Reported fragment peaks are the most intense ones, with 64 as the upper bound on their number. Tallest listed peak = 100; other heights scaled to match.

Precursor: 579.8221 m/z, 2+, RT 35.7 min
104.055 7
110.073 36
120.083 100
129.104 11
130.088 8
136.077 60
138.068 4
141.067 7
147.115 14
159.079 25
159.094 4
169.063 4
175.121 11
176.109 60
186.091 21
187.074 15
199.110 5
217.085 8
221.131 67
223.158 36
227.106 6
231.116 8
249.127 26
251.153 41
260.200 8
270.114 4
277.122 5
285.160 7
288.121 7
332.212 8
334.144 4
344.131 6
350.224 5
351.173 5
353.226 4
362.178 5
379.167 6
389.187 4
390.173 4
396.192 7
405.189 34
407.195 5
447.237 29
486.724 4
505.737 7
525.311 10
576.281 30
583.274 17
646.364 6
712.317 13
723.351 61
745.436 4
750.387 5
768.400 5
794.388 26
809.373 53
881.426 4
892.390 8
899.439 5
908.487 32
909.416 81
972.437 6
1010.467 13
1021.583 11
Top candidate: HLVTSETMLK
Conf.: very strong, 99%
Formula: C50H87N13O16S | Error: +15.7 ppm | Matched intensity: 20% | Bonds covered: 5 of 9 | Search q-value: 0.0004 | Order taken from the database: H1-L2, T4-T7
Matched peaks: b2 251.153 | immonium H 110.073 | a2 223.158 | y8 908.487 | y1 147.115 | y1-H2O 129.104 | b3-H2O 332.212 | y2 260.200 | y1-NH3 130.088 | immonium M 104.055 | b7 768.400 | b3 350.224 | b8 899.439 | b7-H2O 750.387 | b8-H2O 881.426

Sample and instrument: Experimental condition: material: bacterial cells; medium: meat simulation medium; time: exponential growth phase. Enzymatic digestion was performed using trypsin. Fragment spectra were generated by HCD and measured on Q Exactive HF-X.